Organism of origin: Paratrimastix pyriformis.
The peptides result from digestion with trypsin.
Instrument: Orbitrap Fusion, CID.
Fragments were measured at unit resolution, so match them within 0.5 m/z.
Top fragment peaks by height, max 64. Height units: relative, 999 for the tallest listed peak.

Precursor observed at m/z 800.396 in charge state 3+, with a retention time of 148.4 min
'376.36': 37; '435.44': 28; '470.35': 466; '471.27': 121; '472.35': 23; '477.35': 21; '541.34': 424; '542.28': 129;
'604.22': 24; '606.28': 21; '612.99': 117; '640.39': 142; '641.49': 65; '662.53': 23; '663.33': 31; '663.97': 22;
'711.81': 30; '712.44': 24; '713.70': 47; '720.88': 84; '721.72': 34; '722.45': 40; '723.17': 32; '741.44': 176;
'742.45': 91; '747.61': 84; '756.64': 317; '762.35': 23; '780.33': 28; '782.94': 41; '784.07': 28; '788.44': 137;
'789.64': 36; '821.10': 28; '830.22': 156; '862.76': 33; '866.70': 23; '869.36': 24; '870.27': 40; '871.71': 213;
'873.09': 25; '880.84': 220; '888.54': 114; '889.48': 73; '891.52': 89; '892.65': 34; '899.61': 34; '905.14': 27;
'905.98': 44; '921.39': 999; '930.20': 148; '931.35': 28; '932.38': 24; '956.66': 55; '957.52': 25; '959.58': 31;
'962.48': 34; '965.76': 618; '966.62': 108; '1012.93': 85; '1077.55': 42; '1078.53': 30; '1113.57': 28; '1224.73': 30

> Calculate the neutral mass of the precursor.
2398.166 Da, found by subtracting 1.00728 from the m/z and multiplying the difference by 3.

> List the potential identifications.
1. [+229.1629]-QMDTWWM[+15.9949]TDAFTVAPVVR (secure)

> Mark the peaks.
y4 470.35
y5 541.34
y6 640.39
y7 741.44
y8 888.54
y9 959.58
b3 604.22
b5 891.52
b6 1077.55
b7 2+ 612.99
b9 2+ 720.88
b10 2+ 756.64
b11 2+ 830.22
b12 2+ 880.84
b13 2+ 930.20
b14 2+ 965.76
b9-H2O 2+ 711.81
b10-H2O 2+ 747.61
b13-H2O 2+ 921.39
y17-NH3 2+ or y17-H2O 2+ 1012.93
y5 isotope 542.28
y6 isotope 641.49
y7 isotope 742.45
b5 isotope 892.65
b6 isotope 1078.53

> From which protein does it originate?
Uncharacterized protein (PAPYR_11845, A0ABQ8U5D1), residues 108 to 125.

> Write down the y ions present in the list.
y4, y5, y6, y7, y8 and y9.